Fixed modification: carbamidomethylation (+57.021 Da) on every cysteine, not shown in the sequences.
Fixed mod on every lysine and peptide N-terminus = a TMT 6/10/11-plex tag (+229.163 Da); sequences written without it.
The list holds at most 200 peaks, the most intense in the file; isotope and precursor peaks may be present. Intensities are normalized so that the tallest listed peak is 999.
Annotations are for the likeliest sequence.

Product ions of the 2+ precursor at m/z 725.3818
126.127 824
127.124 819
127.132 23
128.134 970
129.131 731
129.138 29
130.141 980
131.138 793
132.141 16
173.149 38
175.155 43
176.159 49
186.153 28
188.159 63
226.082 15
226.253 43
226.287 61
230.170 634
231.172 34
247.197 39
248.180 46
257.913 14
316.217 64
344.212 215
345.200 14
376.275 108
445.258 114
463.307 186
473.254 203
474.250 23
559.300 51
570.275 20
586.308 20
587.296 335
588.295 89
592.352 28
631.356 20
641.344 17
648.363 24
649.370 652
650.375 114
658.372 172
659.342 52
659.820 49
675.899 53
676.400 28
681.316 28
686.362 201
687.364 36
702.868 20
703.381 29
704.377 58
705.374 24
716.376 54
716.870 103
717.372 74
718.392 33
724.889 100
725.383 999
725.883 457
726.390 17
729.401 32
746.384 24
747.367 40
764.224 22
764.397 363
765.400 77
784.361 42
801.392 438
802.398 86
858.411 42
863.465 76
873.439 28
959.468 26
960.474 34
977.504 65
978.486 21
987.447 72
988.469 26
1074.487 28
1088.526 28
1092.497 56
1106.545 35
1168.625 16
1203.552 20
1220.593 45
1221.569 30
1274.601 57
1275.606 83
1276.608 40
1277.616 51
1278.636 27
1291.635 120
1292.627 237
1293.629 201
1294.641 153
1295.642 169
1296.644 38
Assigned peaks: 376.275 [y1]; 463.307 [y2]; 592.352 [y3]; 649.370 [y4]; 764.397 [y5]; 863.465 [y6]; 977.504 [y7]; 1106.545 [y8]; 344.212 [b1]; 473.254 [b2]; 587.296 [b3]; 686.362 [b4]; 801.392 [b5]; 858.411 [b6]; 987.447 [b7]; 1074.487 [b8]; 631.356 [y4-18]; 746.384 [y5-18]; 747.367 [y5-17]; 960.474 [y7-17]; 570.275 [b3-17]; 784.361 [b5-17]; 316.217 [a1]; 445.258 [a2]; 559.300 [a3]; 658.372 [a4]; 716.376 [p-18^2]; 716.870 [p-17^2]; 725.383 [p^2]; 230.170 [intact tag]; 126.127 [reporter ion]; 127.124 [reporter ion]; 127.132 [reporter ion]; 128.134 [reporter ion]; 129.131 [reporter ion]; 129.138 [reporter ion]; 130.141 [reporter ion]; 131.138 [reporter ion]; 132.141 [reporter ion isotope]; 231.172 [intact tag isotope]; 588.295 [b3 isotope]; 650.375 [y4 isotope]; 687.364 [b4 isotope]; 717.372 [p-17^2 isotope]; 725.883 [p^2 isotope]; 726.390 [p^2 2nd isotope]; 765.400 [y5 isotope]; 802.398 [b5 isotope]
Sequence: NENVN(deam)GESK
Certainty: confident
Elemental formula: C54[13C]8H102N14[15N]2O23 | Intensity explained: 82% | Cleavages seen: 8 of 8 | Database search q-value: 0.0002 | From protein: Nucleosome-remodeling factor subunit BPTF (BPTF, Q12830) | Position in protein: 1698-1706 | Measured neutral mass: 1448.749 Da | Order not shown by the fragments: none

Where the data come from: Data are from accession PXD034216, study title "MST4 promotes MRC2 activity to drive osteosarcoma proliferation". The analysed material came from Homo sapiens. Experimental condition: strain: SaOS-2; material: osteosarcoma cells; tmt mix: MST4 overexpression and empty vector control, three replicates each. The proteins underwent trypsin digestion. For these measurements the instrument was Orbitrap Fusion and fragmentation was done by HCD.